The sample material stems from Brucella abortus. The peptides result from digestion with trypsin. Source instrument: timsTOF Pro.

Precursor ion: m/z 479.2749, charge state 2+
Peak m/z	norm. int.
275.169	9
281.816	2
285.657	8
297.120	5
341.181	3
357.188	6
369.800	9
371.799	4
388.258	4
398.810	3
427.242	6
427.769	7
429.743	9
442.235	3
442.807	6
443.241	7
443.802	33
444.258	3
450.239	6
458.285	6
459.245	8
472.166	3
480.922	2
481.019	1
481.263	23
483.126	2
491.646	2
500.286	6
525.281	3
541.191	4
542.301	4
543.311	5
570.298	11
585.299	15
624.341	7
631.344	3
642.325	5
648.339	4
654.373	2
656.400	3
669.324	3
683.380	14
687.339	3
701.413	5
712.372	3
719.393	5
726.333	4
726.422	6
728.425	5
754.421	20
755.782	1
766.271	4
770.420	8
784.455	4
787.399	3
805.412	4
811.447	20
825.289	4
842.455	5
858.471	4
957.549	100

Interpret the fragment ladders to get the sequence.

The precursor ion at m/z 479.2749 carries charge 2+, so its neutral mass is 956.535 Da.

y-ion series, C-terminus onward, starting at 19.018 (water plus a proton):
y ion 275.169: +256.151 = a gap (could be K + Q, in either order)
y ion 388.258: +113.089 = L/I
y ion 631.344: +243.086 = a gap (could be D + Q, or E + N, or G + W, in either order)
y ion 858.471: +227.127 = a gap (could be A + R, or L/I + N, or Q + V, in either order)
Mass difference, last y ion to MH+: 99.07 = V

b fragments, read from the N-terminus, starting with one proton (1.007):
b ion 442.235: +441.228 = an unresolved gap
b ion 570.298: +128.063 = Q
b ion 683.380: +113.082 = L/I
b ion 754.421: +71.041 = A
b ion 811.447: +57.026 = G
Remaining mass between the last b ion and MH+ - H2O: 128.08 = K

Across the two ladders, b 442.235 to the complement of y 631.344: 115.03 = D

That gives V[227.127]DQLAGK; these steps do not settle the rest. Leu and Ile weigh the same, so both are written L.

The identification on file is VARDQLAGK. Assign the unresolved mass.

227.127: AR, 227.138 by calculation
Peptide mass: 956.540 Da (calculated).

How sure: 0.90
Peak assignments:
  957.55 parent
  811.45 b8
  754.42 b7
  683.38 b6
  570.30 b5
  275.17 y3
  429.74 y8^2
  770.42 y7-17
  285.66 b5^2
  726.42 a7
  858.47 y8
  542.30 a5
  388.26 y4
  631.34 y6
  442.24 b4